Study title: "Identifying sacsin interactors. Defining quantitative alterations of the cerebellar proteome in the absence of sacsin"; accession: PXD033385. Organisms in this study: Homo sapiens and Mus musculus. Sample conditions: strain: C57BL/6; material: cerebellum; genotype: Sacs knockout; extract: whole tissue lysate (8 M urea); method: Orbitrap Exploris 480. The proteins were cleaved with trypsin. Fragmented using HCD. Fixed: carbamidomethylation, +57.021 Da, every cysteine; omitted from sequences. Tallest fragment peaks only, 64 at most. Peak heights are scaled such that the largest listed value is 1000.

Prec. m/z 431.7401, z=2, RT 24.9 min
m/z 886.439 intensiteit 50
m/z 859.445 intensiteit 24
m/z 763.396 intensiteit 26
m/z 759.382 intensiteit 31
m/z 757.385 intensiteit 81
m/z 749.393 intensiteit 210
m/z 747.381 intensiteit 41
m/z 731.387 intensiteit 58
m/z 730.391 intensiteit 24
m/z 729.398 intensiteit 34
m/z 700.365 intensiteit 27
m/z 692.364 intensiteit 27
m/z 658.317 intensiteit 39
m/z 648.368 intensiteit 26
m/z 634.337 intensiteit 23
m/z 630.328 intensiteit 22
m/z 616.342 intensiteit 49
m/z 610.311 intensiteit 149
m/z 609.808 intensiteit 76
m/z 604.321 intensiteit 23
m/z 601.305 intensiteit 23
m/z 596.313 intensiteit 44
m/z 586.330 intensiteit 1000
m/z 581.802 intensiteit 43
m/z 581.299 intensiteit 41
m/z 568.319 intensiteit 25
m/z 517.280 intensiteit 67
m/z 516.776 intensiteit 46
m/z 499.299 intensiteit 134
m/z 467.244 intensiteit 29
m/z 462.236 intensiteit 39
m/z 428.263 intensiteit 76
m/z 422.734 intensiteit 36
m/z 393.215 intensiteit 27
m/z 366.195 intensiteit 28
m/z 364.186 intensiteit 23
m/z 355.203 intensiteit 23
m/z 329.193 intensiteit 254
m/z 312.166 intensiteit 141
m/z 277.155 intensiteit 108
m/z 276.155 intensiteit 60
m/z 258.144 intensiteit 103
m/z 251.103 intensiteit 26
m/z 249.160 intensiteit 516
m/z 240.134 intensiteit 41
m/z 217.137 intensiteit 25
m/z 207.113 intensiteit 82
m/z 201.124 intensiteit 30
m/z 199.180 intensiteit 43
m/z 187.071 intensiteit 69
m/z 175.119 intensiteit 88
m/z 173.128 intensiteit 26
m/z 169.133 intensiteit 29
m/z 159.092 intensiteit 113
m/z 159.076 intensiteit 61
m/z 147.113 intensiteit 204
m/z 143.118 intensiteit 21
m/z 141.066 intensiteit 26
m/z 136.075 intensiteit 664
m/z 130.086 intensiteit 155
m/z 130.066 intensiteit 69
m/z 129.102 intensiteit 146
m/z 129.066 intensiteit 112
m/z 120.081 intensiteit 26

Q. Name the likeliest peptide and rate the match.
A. {"LYSAVPGR": "99%"}

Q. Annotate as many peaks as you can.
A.
ion	m/z
y6	586.33
imm(Y)	136.08
a2	249.16
y3	329.19
y7	749.39
y3-NH3	312.17
y5	499.30
b2	277.16
internal SAV	258.14
y1	175.12
y4	428.26
internal SA	159.08
y7-H2O	731.39
internal SAV-H2O	240.13
parent-H2O++	422.73
y7-H2O++	366.20
internal SA-H2O	141.07
internal YS	251.10
y6-H2O	568.32
b3	364.19